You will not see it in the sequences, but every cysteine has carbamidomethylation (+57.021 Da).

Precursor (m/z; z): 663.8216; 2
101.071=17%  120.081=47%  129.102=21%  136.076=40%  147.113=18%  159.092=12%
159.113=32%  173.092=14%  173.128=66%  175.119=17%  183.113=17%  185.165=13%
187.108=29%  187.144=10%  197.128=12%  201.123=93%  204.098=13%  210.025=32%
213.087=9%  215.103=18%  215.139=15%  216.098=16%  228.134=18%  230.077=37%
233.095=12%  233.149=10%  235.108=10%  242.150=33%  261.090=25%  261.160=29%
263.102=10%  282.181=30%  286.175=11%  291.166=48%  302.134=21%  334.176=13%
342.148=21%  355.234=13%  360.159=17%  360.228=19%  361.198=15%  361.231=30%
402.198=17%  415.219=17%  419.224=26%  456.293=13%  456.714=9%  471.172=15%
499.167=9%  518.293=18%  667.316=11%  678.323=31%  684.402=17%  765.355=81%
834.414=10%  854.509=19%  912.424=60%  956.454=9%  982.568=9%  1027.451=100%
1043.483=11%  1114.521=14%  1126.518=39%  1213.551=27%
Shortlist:
* LSVDFSCVQGSK, 99%
Calculated mass: 1325.6286 Da
Error: +0.1 ppm
Matched intensity: 60%
Backbone bonds with an ion: 10 of 11
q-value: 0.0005
From protein: Transferrin-like domain-containing protein (PLOB_00017439, A0ABN8RB63)
Protein's organism: Porites lobata
Precursor neutral mass: 1325.629 Da
Specificity: one end was not made by the enzyme
Residues whose order the peaks leave open: G10-S11
Fragment annotation: 101.071 imm. Q, 120.081 imm. F, 129.102 y1-H2O, 147.113 y1, 159.113 int SV-CO, 173.128 a2, 183.113 b2-H2O, 187.108 int SV, 201.123 b2, 215.103 int VD, 228.134 int VQ, 235.108 int FS, 263.102 int DF, 282.181 b3-H2O, 291.166 y3, 302.134 int SVD, 402.198 y4-NH3, 415.219 b4, 419.224 y4, 456.714 y8++, 518.293 y5, 678.323 y6, 765.355 y7, 912.424 y8, 1027.451 y9, 1126.518 y10, 1213.551 y11

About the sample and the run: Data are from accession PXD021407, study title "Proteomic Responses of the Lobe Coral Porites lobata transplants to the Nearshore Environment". Sample: Porites lobata. The proteins had been digested by trypsin. Mass spectrometer: Q Exactive. Fragmentation method: HCD.